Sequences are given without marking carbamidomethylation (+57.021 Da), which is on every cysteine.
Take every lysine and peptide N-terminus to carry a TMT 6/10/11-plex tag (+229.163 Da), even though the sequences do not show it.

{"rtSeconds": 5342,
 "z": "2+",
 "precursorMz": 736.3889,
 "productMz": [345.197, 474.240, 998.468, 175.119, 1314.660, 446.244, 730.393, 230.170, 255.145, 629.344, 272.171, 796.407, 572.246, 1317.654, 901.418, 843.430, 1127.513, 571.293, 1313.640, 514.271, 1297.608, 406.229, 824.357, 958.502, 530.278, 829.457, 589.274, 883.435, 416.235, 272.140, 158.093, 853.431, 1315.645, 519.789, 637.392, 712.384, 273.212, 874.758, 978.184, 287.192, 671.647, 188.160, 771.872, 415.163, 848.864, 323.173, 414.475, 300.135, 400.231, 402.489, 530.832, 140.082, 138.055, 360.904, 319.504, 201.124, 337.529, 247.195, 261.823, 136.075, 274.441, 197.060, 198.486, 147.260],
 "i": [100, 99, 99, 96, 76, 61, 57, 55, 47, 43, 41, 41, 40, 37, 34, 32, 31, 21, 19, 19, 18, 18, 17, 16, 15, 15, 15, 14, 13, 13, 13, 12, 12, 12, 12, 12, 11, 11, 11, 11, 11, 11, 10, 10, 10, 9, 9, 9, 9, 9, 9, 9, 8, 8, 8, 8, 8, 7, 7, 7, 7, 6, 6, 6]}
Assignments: 175.12 -> y1 +R, 272.17 -> y2 +P, 400.23 -> y3 +Q, 514.27 -> y4 +N, 843.43 -> y7 +TVE, 287.19 -> b1 +G, 416.24 -> b2 +E, 530.28 -> b3 +N, 629.34 -> b4 +V, 730.39 -> b5 +T, 829.46 -> b6 +V, 958.50 -> b7 +E, 158.09 -> y1-NH3, 255.15 -> y2-NH3, 712.38 -> b5-H2O, 230.17 -> intact tag
Plausible peptides: {"GENVTVENQPR": "99%"}
Modifications: only the fixed ones; Bonds covered: 10 of 10; From protein: Exocyst complex component 4 (EXOC4, Q96A65); Protein positions: 326-336; Observed mass: 1470.763 Da

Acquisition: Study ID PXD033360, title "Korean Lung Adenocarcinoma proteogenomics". Organism of origin: Homo sapiens. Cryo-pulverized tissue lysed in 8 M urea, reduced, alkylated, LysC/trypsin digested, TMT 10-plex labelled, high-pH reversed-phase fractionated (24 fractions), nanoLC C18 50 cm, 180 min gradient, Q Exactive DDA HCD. The sample: material: lung tissue; clinical group: never-smoker lung adenocarcinoma without EGFR or ALK alteration; extract: tryptic peptides, high-pH reversed-phase fraction, global proteome; fraction: 8. For digestion, trypsin was used. These are HCD spectra acquired on Q Exactive.